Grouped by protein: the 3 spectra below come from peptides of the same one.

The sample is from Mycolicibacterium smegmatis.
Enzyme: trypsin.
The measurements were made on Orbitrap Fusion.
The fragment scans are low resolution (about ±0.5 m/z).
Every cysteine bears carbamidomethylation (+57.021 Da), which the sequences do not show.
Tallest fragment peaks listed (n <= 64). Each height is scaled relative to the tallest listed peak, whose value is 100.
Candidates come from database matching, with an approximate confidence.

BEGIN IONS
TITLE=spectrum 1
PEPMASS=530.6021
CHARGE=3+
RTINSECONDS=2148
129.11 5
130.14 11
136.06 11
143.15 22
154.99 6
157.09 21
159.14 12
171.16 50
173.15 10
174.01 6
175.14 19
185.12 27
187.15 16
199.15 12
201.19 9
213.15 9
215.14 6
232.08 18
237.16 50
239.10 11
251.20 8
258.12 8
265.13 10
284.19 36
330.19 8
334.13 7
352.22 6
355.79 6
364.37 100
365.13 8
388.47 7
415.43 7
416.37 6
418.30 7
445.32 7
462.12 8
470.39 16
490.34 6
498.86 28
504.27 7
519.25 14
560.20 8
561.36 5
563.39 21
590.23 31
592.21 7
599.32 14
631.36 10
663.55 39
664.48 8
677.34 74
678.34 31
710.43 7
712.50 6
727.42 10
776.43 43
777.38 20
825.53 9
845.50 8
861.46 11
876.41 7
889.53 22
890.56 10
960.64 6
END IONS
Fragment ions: 136.06 Y immonium; 157.09 y1-H2O; 175.14 y1; 237.16 a2; 251.20 y4(2+); 265.13 b2; 334.13 b3-H2O; 352.22 b3; 364.37 y6(2+); 470.39 y8(2+); 504.27 b5-H2O; 563.39 y10(2+); 663.55 y12(2+); 710.43 y6-NH3; 727.42 y6
Best match: TYSIGEPDPEVARR, probability 0.99

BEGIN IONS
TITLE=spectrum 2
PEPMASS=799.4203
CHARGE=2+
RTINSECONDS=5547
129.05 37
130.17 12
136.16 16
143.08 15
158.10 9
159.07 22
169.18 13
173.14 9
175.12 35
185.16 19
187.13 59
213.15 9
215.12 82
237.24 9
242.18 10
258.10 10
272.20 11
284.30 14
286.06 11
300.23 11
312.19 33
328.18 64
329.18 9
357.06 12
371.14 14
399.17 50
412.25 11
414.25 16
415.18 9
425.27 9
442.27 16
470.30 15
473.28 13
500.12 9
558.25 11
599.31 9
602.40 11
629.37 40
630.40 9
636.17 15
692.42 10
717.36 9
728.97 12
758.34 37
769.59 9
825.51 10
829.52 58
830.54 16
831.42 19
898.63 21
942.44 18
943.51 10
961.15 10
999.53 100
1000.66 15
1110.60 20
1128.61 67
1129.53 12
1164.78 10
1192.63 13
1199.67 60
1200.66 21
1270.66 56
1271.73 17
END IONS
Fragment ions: 158.10 y1-NH3; 175.12 y1; 187.13 a2; 215.12 b2; 300.23 a3; 312.19 y2; 328.18 b3; 371.14 a4; 399.17 b4; 442.27 a5; 470.30 b5; 558.25 y4; 599.31 b6; 629.37 y5; 630.40 y5 13C; 692.42 y13(2+); 758.34 y6; 829.52 y7; 830.54 y7 13C; 942.44 y8; 943.51 y8 13C; 999.53 y9; 1000.66 y9 13C; 1110.60 y10-H2O; 1128.61 y10; 1129.53 y10 13C; 1199.67 y11; 1200.66 y11 13C; 1270.66 y12; 1271.73 y12 13C
Best match: DVLAAEGLAEAFVHR, probability 0.99

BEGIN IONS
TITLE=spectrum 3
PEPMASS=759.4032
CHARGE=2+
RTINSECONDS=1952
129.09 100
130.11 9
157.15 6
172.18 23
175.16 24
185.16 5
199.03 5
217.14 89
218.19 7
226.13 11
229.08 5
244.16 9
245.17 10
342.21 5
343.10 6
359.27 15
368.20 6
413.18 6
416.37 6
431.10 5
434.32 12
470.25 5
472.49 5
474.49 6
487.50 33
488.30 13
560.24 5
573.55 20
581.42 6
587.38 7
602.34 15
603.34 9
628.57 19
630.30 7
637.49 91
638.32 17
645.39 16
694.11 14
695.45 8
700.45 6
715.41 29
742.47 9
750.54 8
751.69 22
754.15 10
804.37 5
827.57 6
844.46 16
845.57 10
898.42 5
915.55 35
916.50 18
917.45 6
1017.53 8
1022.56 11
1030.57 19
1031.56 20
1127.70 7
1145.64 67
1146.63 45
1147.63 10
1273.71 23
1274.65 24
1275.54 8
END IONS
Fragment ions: 129.09 y1-H2O; 217.14 a2; 245.17 b2; 416.37 y3; 470.25 b4-H2O; 487.50 y4; 488.30 b4; 573.55 y10(2+); 602.34 y5; 603.34 b5; 628.57 y11-H2O(2+); 637.49 y11(2+); 694.11 y12(2+); 715.41 y6; 750.54 parent-H2O(2+); 827.57 y7-NH3; 844.46 y7; 845.57 y7 13C; 898.42 b8-H2O; 915.55 y8; 916.50 b8; 917.45 b8 13C; 1030.57 y9; 1031.56 b9; 1127.70 y10-H2O; 1145.64 y10; 1146.63 y10 13C; 1273.71 y11
Best match: MIKDDAEIDALRK, probability 0.99

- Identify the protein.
  Dipeptidase pepE (pepE, I7GCC9).

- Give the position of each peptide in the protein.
  MIKDDAEIDALRK (145-157), TYSIGEPDPEVARR (246-259), DVLAAEGLAEAFVHR (289-303).

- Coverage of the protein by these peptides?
  Of the 375 residues in the protein, the peptides cover 42, or 11%.